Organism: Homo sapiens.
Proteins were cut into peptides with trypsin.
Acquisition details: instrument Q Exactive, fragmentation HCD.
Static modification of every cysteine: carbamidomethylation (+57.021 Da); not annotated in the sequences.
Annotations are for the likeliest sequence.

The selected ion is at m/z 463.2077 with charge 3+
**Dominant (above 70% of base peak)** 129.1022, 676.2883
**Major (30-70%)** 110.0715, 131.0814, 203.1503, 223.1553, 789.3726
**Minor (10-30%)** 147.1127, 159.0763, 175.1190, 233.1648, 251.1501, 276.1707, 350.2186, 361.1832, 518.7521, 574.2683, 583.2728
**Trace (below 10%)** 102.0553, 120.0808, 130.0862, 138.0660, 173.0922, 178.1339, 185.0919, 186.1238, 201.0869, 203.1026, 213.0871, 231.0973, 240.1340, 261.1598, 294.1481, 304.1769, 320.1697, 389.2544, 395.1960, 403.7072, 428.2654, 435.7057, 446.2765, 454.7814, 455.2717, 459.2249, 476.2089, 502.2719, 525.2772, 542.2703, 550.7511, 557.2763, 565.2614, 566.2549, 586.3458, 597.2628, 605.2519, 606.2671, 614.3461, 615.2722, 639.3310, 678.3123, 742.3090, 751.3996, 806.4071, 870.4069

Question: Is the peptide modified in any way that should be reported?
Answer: Yes; oxidation on M8 and oxidation on M11.

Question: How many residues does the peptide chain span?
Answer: It has 12 residues.

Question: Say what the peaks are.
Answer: [(147.1127, "y_1+ +K"), (294.1481, "y_2+ +M[Oxidation]"), (395.1960, "y_3+ +T"), (742.3090, "y_6+ +EM[Oxidation]A"), (870.4069, "y_7+ +K"), (435.7057, "y_7++"), (550.7511, "y_9++ +TE"), (615.2722, "y_10++ +E"), (159.0763, "b_2+ +SA"), (129.1022, "y_1-H2O+"), (130.0862, "y_1-NH3+"), (678.3123, "y_6-CH4SO+"), (806.4071, "y_7-CH4SO+"), (403.7072, "y_7-CH4SO++"), (518.7521, "y_9-CH4SO++"), (583.2728, "y_10-CH4SO++"), (606.2671, "y_10-H2O++"), (131.0814, "a_2+"), (102.0553, "imm(E)")]

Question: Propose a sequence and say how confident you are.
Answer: SAETEKEM[Oxidation]ATM[Oxidation]K [0.99]